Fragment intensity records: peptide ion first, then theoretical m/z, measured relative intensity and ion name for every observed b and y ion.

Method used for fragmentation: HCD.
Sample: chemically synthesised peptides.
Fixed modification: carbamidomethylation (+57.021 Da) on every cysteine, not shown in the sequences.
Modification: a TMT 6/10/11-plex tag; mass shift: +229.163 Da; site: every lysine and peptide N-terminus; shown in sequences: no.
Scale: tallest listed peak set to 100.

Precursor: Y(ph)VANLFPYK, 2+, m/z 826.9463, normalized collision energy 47
376.276	56	y1
473.200	100	b1
539.339	18	y2
572.268	35	b2
636.392	48	y3
643.305	29	b3
757.348	65	b4
783.460	8	y4
870.432	9	b5
1017.501	1	b6

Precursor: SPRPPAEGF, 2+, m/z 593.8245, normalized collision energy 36
166.086	27	y1
223.108	21	y2
317.202	42	b1
352.150	4	y3
382.734	4	b5++
418.253	6	b6++
482.774	51	b7++
511.285	14	b8++
570.356	14	b3
617.293	100	y6
835.499	4	b6
870.447	75	y8
964.541	5	b7

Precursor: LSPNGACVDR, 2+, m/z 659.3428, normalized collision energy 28
175.119	100	y1
290.146	3	y2
343.254	54	b1
389.214	2	y3
430.286	46	b2
444.703	2	y8++
488.219	1	y9++
549.245	2	y4
620.282	2	y5
641.382	6	b4
677.304	4	y6
698.403	3	b5
769.441	9	b6
791.346	2	y7
888.399	18	y8
929.471	5	b7
975.431	20	y9
1028.540	2	b8
1143.567	20	b9

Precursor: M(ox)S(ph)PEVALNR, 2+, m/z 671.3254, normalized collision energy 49
175.119	100	y1
289.162	18	y2
377.206	5	b1
402.246	11	y3
473.283	18	y4
572.352	27	y5
701.394	4	y6
770.299	2	b4
798.447	31	y7

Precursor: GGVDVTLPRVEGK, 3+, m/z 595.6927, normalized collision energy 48
287.192	8	b1
344.213	18	b2
376.276	8	y1
433.297	23	y2
443.282	15	b3
457.785	4	y6++
558.308	100	b4
562.340	16	y3
562.835	2	b9++
614.385	5	y9++
657.377	22	b5
661.408	12	y4
758.425	17	b6
871.509	6	b7
914.562	1	y6

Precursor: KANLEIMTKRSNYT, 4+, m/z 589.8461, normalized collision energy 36
120.066	8	y1
283.129	10	y2
294.218	22	b1++
329.736	14	b2++
386.758	47	b3++
443.300	27	b4++
507.821	100	b5++
549.809	4	y7++
564.363	53	b6++
573.026	24	b9+++
615.329	6	y8++
625.060	2	b10+++
629.883	12	b7++
671.871	24	y9++
680.407	8	b8++
692.085	2	b12+++
736.392	14	y10++
772.508	4	b3
792.935	6	y11++
849.956	6	y12++
885.474	10	y13++

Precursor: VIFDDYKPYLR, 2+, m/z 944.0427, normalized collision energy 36
175.119	36	y1
288.203	6	y2
329.239	96	b1
442.323	39	b2
534.824	28	y6++
548.319	33	y4
589.391	10	b3
592.337	21	y7++
649.851	3	y8++
670.387	16	b7++
704.418	39	b4
723.385	5	y9++
779.927	9	y10++
800.445	8	b9++
819.445	58	b5
856.987	9	b10++
905.577	10	y5
982.508	8	b6
1068.640	100	y6
1183.667	64	y7
1298.694	17	y8
1339.766	10	b7
1445.763	34	y9
1558.847	36	y10
1712.966	13	b10

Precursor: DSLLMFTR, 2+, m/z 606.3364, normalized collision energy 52
175.119	62	y1
276.167	9	y2
345.197	49	b1
423.235	6	y3
432.229	99	b2
434.241	3	y7++
545.313	100	b3
554.276	4	y4
658.397	41	b4
667.360	2	y5
789.438	3	b5
867.476	6	y7

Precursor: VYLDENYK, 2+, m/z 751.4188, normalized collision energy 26
329.239	92	b1
376.276	29	y1
492.302	41	b2
539.339	16	y2
605.386	29	b3
653.382	29	y3
720.413	88	b4
782.425	84	y4
849.456	21	b5
897.452	42	y5
963.498	22	b6
1010.536	39	y6
1126.562	16	b7
1173.599	100	y7

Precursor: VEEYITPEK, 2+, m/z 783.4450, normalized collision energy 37
329.239	37	b1
376.276	47	y1
458.281	43	b2
505.318	7	y2
587.324	74	b3
602.371	100	y3
703.419	40	y4
750.387	74	b4
816.503	12	y5
863.471	36	b5
964.519	23	b6
979.566	9	y6
1108.609	4	y7
1190.614	3	b8
1237.651	6	y8